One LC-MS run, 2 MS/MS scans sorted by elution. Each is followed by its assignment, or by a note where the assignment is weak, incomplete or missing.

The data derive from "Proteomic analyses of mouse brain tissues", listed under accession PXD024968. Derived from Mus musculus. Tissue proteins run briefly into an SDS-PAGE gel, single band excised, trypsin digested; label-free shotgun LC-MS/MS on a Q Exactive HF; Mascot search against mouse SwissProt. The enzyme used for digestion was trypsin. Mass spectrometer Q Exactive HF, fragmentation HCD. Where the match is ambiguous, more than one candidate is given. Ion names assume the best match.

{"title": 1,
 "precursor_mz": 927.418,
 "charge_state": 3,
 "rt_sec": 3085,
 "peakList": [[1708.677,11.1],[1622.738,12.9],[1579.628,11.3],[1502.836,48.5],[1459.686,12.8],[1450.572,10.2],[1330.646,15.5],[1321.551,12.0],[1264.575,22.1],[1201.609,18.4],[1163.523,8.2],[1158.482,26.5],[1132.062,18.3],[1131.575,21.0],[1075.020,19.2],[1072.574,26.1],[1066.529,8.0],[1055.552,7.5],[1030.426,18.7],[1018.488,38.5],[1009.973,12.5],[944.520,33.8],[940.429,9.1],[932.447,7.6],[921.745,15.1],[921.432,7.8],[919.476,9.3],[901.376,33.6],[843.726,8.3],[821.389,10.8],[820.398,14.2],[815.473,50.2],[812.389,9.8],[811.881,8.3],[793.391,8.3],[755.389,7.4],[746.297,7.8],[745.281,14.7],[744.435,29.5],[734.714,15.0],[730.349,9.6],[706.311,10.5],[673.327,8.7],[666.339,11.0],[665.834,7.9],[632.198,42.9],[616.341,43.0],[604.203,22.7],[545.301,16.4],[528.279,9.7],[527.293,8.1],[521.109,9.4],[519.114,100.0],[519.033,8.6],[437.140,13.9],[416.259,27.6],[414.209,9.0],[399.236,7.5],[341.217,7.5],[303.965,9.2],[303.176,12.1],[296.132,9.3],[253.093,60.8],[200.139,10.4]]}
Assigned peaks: 303.18 (y2), 416.26 (y3), 545.30 (y4), 616.34 (y5), 744.44 (y6), 815.47 (y7), 944.52 (y8), 1072.57 (y9), 1201.61 (y10), 1330.65 (y11), 665.83 (y11²⁺), 1459.69 (y12), 730.35 (y12²⁺), 1622.74 (y13), 811.88 (y13²⁺), 940.43 (y15²⁺), 1018.49 (y16²⁺), 1075.02 (y17²⁺), 1131.58 (y18²⁺), 1264.58 (y20²⁺), 253.09 (b2), 519.11 (b4), 632.20 (b5), 745.28 (b6), 901.38 (b7), 1030.43 (b8), 1158.48 (b9), 1321.55 (b10), 1450.57 (b11), 1579.63 (b12), 1708.68 (b13), 399.24 (y3-NH3), 527.29 (y4-H2O), 528.28 (y4-NH3), 1055.55 (y9-NH3), 1009.97 (y16-NH3²⁺), 1066.53 (y17-NH3²⁺), 604.20 (a5), 921.43 (p-H2O³⁺), 921.75 (p-NH3³⁺), 200.14 (int(AK)), 414.21 (int(REQ)), 666.34 (y11²⁺+i), 812.39 (y13²⁺+i)
Peptide candidates:
#1 HDC[Trioxidation]DLLREQYEEEQEAKAELQR (90%)
Modifications: trioxidation on C3; Elemental formula: C113H178N34O46S; Backbone bonds with an ion: 18 of 21; Order taken from the database: H1-D2, C3-D4, Q21-R22

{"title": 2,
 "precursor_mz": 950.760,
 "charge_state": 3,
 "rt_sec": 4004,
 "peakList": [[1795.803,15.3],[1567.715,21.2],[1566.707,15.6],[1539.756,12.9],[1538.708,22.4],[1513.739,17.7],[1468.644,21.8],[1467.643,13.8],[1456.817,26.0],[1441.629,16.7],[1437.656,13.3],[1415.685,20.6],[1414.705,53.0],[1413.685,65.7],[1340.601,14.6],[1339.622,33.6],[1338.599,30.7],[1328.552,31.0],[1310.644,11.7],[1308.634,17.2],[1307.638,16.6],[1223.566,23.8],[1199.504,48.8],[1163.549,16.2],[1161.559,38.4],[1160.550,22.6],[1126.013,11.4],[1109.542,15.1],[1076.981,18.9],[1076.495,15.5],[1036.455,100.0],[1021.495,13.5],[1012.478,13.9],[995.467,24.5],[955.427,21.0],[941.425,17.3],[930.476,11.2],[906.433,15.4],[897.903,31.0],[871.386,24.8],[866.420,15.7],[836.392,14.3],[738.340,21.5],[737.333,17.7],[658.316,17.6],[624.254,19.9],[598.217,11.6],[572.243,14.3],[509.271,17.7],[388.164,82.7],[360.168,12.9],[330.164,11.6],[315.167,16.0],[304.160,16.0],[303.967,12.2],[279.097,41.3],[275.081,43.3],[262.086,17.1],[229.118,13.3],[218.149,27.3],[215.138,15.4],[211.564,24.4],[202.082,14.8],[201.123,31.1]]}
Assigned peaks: 218.15 (y2), 624.25 (y5), 737.33 (y6), 836.39 (y7), 1223.57 (y11), 1338.60 (y12), 1467.64 (y13), 1566.71 (y14), 897.90 (y16²⁺), 955.43 (y17²⁺), 1076.50 (y19²⁺), 1126.01 (y20²⁺), 279.10 (b2), 598.22 (b5), 201.12 (y2-NH3), 315.17 (y3-H2O), 360.17 (y6-H2O²⁺), 738.34 (y6+i), 1468.64 (y13+i), 1567.72 (y14+i)
Peptide candidates:
#1 YDATM[Oxidation]VEIN[Deamidated]PMVEDSDGKVLC[Carbamidomethyl]MDAK as its M+2 isotope (80%)
#2 YDATM[Oxidation]VEINPMVEDSDGKVLC[Carbamidomethyl]MDAK as its M+3 isotope (10%)